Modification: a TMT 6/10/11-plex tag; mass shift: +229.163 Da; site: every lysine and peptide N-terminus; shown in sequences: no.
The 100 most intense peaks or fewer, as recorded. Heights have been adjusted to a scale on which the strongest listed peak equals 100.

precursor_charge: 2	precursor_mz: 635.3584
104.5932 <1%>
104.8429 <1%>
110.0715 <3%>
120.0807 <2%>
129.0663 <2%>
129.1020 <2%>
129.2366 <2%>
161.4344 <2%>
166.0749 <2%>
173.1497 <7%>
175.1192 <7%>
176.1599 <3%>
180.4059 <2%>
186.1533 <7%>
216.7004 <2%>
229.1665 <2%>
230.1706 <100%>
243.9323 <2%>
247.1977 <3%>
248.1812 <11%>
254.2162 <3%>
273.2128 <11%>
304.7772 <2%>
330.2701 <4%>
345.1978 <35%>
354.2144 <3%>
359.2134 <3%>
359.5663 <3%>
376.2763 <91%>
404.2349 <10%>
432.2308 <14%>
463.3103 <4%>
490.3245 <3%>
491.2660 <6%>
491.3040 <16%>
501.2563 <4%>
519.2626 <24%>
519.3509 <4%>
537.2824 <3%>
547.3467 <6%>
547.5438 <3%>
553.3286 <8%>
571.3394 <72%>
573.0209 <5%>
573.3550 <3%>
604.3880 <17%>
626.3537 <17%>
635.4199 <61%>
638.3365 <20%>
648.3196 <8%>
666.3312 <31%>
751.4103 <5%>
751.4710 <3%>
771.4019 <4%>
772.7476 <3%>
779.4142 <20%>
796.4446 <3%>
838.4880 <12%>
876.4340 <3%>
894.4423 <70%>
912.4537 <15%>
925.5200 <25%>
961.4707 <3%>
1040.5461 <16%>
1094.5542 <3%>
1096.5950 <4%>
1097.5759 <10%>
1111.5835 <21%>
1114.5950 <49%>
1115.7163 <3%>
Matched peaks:
* 376.2763 = y1+ +K
* 491.3040 = y2+ +D
* 604.3880 = y3+ +L
* 838.4880 = y5+ +SF
* 925.5200 = y6+ +S
* 345.1978 = b1+ +D
* 432.2308 = b2+ +S
* 519.2626 = b3+ +S
* 666.3312 = b4+ +F
* 779.4142 = b5+ +L
* 894.4423 = b6+ +D
* 501.2563 = b3-H2O+
* 648.3196 = b4-H2O+
* 876.4340 = b6-H2O+
* 404.2349 = a2+
* 491.2660 = a3+
* 638.3365 = a4+
* 626.3537 = precursor-H2O++
* 120.0807 = imm(F)
* 230.1706 = intact tag
Assignment: DSSFLDK 0.99
Formula: C51[13C]8H94N10[15N]2O18
Calculated monoisotopic mass: 1268.7018 Da
Precursor mass error: +0.3 ppm
Backbone bonds with an ion: 6 of 6
Residues whose order the peaks leave open: none

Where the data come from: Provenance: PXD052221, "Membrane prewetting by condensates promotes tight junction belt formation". Species: Canis lupus familiaris. Sample details: strain: MDCK-II. The proteins underwent trypsin digestion. Measured on Orbitrap Fusion Lumos.